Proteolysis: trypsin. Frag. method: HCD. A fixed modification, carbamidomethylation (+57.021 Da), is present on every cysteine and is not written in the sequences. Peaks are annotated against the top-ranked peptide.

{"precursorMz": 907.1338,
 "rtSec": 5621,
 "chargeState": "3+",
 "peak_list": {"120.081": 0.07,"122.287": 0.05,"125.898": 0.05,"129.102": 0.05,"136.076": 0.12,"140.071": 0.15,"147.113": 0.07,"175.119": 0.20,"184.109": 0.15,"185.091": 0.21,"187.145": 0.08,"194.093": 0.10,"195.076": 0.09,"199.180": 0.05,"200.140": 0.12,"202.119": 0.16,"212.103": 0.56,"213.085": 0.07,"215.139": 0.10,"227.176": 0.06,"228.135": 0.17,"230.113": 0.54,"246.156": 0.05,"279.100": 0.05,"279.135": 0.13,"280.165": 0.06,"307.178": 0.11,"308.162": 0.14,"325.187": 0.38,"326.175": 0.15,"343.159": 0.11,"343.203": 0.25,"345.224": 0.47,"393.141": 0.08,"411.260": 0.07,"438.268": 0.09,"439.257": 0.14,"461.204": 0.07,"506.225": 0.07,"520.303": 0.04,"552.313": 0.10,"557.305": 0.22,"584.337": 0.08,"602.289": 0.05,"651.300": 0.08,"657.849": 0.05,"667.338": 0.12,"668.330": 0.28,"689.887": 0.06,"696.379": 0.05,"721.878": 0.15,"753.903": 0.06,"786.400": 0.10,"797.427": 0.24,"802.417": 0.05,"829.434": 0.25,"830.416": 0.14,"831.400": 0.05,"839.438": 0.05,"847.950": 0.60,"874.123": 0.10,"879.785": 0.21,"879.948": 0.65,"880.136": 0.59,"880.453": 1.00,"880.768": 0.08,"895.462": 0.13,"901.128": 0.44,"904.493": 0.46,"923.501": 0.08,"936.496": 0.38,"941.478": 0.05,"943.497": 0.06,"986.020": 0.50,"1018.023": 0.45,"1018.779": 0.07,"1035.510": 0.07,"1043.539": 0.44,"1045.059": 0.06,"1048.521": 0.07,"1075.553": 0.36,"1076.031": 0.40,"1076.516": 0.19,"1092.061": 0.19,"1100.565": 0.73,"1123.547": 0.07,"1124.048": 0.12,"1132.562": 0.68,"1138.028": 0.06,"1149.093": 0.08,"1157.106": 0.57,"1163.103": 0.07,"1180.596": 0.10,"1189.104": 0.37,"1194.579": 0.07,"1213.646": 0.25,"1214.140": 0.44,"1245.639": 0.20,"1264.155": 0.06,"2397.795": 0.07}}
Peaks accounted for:
y_1+: 175.119
y_2+: 246.156
y_3+: 345.224
y_5+: 557.305
y_9++: 520.303
y_10++: 584.337
y_11++: 657.849
y_12++: 721.878
y_14++: 829.434
y_15++: 879.948
y_16++: 936.496
y_17++: 1018.023
y_18++: 1075.553
y_19++: 1132.562
y_20++: 1189.104
y_21++: 1245.639
b_2+: 230.113
b_3+: 343.203
y_6-NH3+: 696.379
y_8-NH3+: 923.501
y_14-CH4SO++: 797.427
y_15-CH4SO++: 847.950
y_16-CH4SO++: 904.493
y_17-CH4SO++: 986.020
y_18-CH4SO++: 1043.539
y_19-CH4SO++: 1100.565
y_19-H2O++: 1123.547
y_19-NH3++: 1124.048
y_20-CH4SO++: 1157.106
y_20-NH3++: 1180.596
y_21-CH4SO++: 1213.646
b_2-H2O+: 212.103
b_2-NH3+: 213.085
b_3-H2O+: 325.187
b_3-NH3+: 326.175
b_4-H2O+: 438.268
b_4-NH3+: 439.257
b_5-H2O+: 552.313
b_6-H2O+: 667.338
b_6-NH3+: 668.330
b_7-H2O+: 830.416
b_7-NH3+: 831.400
b_8-H2O+: 943.497
a_2+: 202.119
parent-H2O+++: 901.128
TI-CO internal: 187.145
IL-CO internal: 199.180
LN-CO internal: 200.140
TI internal: 215.139
IL internal: 227.176
LN internal: 228.135
LND internal: 343.159
NDY internal: 393.141
LNDY internal: 506.225
Imm-Y: 136.076
y_15++ iso1: 880.453
y_21-CH4SO++ iso1: 1214.140
Ranked matches: {"QTILNDYITSQQM(+15.99)QVNLRPDVAR": "99%"}
Modifications: oxidation on M13
Chemical formula: C115H191N35O39S
Monoisotopic mass: 2718.3759 Da
Intensity explained: 76%
Bond coverage: 16 of 22
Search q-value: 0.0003
Observed mass: 2718.380 Da